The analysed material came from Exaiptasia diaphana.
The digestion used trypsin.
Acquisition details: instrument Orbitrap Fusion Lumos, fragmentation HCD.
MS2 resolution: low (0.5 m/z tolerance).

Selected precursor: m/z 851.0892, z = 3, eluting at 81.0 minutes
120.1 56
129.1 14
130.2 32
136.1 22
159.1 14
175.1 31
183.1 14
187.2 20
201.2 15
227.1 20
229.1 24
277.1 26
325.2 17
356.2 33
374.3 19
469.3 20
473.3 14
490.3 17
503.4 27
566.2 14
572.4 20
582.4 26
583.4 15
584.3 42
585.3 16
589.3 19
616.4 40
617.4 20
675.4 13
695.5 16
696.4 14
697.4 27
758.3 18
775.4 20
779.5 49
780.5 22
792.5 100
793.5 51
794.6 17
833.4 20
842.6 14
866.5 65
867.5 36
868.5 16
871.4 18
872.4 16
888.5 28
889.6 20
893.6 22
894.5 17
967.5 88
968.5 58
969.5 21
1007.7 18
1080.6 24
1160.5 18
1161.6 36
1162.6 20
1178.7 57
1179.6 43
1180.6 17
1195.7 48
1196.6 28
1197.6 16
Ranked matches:
* FEVNVGELPEEIDITSYIEQAR: confident, 99%
Modified residues: none; Elemental formula: C113H175N27O40; Matched intensity: 44%; Bonds covered: 14 of 21; Taxon: Exaiptasia diaphana; Precursor neutral mass: 2550.246 Da; Order taken from the database: F1-E2, V3-N4, G6-E7, P9-I12, Q20-A21
Interpreted peaks: y8 (967.5); y7 (866.5); F immonium (120.1); y6 (779.5); y10 (1195.7); y5 (616.4); y7 M+1 (867.5); y3-H2O (356.2); y1 (175.1); y10 M+1 (1196.6); b8 (888.5); y4 (503.4); b2 (277.1); y9 (1080.6); y2-NH3 (229.1); Y immonium (136.1); y6 M+1 (780.5); b8 M+1 (889.6); b7 (775.4); y5 M+1 (617.4); y3 (374.3); b5 (589.3); b4 (490.3); b4-NH3 (473.3)